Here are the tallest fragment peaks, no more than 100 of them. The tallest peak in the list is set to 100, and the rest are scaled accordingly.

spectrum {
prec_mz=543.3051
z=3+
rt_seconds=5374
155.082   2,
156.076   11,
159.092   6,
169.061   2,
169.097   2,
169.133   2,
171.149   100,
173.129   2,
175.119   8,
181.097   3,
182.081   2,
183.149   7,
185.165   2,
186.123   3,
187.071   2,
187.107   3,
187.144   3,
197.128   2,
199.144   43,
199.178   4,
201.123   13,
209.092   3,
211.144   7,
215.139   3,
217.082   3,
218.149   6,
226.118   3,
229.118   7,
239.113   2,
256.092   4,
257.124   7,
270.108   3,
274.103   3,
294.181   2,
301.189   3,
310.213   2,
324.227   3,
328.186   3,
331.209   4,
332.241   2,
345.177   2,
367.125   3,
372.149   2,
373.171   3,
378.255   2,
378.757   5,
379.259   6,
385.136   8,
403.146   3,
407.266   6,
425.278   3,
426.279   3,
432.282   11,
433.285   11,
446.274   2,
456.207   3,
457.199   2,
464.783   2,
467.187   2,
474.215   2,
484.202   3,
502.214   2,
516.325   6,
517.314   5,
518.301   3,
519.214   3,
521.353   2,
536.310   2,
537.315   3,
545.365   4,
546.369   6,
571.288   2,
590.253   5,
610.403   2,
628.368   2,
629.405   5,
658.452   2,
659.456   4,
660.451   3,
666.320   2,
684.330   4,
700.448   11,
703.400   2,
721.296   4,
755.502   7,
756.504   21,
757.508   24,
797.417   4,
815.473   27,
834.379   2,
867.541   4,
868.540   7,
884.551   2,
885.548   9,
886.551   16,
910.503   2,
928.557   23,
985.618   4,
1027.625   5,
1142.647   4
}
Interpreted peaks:
171.15 a2
175.12 y1
199.14 b2
256.09 GTD-H2O internal
274.10 GTD internal
328.19 b3
331.21 y3
373.17 GTDV internal
403.15 EGTD internal
464.78 y8(2+)
516.33 y4
629.41 y5
700.45 y6
815.47 y7
928.56 y8
1027.63 y9
1142.65 y10
Sequence: VVEGTDVIDAIK(cam)GVR, 0.75

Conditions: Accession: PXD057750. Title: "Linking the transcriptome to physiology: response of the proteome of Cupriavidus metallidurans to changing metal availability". Organism: Cupriavidus metallidurans CH34. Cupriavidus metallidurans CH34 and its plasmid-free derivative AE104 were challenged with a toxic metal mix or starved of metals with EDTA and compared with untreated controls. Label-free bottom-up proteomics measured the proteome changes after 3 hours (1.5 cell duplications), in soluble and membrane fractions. Recorded for this sample: medium: Tris-buffered mineral salt medium with sodium gluconate. The peptides come from proteins digested with trypsin. Instrument: Orbitrap Exploris 480; fragmentation: HCD.